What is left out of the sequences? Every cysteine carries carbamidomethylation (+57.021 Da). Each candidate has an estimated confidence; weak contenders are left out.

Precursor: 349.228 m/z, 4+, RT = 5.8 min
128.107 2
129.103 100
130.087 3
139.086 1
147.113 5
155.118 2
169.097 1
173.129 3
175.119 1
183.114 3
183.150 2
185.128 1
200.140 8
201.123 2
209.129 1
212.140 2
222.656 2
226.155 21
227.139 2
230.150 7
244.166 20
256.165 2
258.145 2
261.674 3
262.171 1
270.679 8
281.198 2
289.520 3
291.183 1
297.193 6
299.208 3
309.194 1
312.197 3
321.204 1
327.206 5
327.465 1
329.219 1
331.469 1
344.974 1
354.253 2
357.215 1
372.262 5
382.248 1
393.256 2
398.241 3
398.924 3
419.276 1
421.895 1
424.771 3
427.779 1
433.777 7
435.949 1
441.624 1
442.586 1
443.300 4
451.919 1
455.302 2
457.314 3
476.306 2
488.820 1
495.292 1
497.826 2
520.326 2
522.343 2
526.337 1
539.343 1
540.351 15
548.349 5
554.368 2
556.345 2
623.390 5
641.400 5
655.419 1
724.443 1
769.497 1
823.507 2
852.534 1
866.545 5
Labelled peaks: y1 +K = 147.11; y2 +P = 244.17; y3 +K = 372.26; y4 +A = 443.30; y5 +P = 540.35; y5^2 = 270.68; y6 +T = 641.40; y6^2 = 321.20; y7 +K = 769.50; y8 +P = 866.55; y8^2 = 433.78; y8^3 = 289.52; y9^2 +K = 497.83; y10^2 +T = 548.35; y11^3 +V = 398.92; y12^3 +K = 441.62; y12^4 = 331.47; b2 +AK = 200.14; b3 +V = 299.21; b8^2 = 427.78; b9^2 +P = 476.31; y1-H2O = 129.10; y1-NH3 = 130.09; y2-H2O = 226.16; y2-NH3 = 227.14; y3-H2O = 354.25; y6-H2O = 623.39; y6-H2O^2 = 312.20; y8-H2O^2 = 424.77; y9-H2O^2 = 488.82; y10-H2O^2 = 539.34; b2-NH3 = 183.11; b3-H2O = 281.20; b4-H2O = 382.25; b5-NH3^2 = 256.17; precursor-NH3^4 = 344.97; int PAK = 297.19; int TKP-H2O = 309.19; int TKP = 327.21; int KVT = 329.22; int KTPA = 398.24; int TKPK = 455.30; int KVTK = 457.31; int PKTPA = 495.29
Candidates:
#1 AKVTKPKTPAKPK 0.99
Elemental formula: C64H116N18O16
Theoretical neutral mass: 1392.8817 Da
Matched intensity: 82%
Cleavages seen: 12 of 12
Source protein: Histone H1.1 (H1-1, P43275)
Position in protein: 194-206
Organism: Mus musculus
Order taken from the database: none

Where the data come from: The sample comes from Mus musculus. Peptides were produced with trypsin as the protease. Instrument used: Q Exactive HF-X. Fragmentation used: HCD.